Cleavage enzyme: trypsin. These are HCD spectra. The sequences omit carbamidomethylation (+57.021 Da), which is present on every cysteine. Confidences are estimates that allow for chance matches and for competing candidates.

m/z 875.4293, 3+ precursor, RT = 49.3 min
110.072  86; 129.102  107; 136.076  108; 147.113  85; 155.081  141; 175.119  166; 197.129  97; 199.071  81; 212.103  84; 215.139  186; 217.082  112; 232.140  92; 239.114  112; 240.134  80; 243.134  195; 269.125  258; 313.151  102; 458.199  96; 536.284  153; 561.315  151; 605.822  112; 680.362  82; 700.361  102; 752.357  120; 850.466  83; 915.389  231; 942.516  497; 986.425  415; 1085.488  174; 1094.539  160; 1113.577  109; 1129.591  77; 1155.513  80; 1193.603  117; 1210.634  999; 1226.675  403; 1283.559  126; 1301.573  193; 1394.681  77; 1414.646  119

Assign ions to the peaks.
175.119 [y1 +R]; 561.315 [y4 +WTV]; 942.516 [y8]; 1113.577 [y10 +GN]; 1210.634 [y11 +P]; 605.822 [y11++]; 1094.539 [y20++]; 536.284 [b5]; 752.357 [b7 +SE]; 915.389 [b8 +M[+31.9898]]; 458.199 [b8++]; 986.425 [b9 +A]; 1085.488 [b10 +V]; 1301.573 [b12 +SE]; 1414.646 [b13 +L]; 1193.603 [y11-NH3]; 1283.559 [b12-H2O]; 155.081 [int PG]; 199.071 [int SE-H2O]; 212.103 [int NP]; 215.139 [int LE-CO]; 217.082 [int SE]; 243.134 [int LE]; 269.125 [int PGN]; 110.072 [imm. H]

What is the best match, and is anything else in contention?
HGLEVSEM[+31.9898]AVSELPGNPNAVWTVR 90%

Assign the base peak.
You are looking at y11 at m/z 1210.634, which corresponds to the last 11 residues (PGNPNAVWTVR), charge 1+.

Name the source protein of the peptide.
Splicing factor 3B subunit 3 (sf3b3, Q1LVE8, Danio rerio), residues 440 to 463; number of other genes with the same peptide: 1.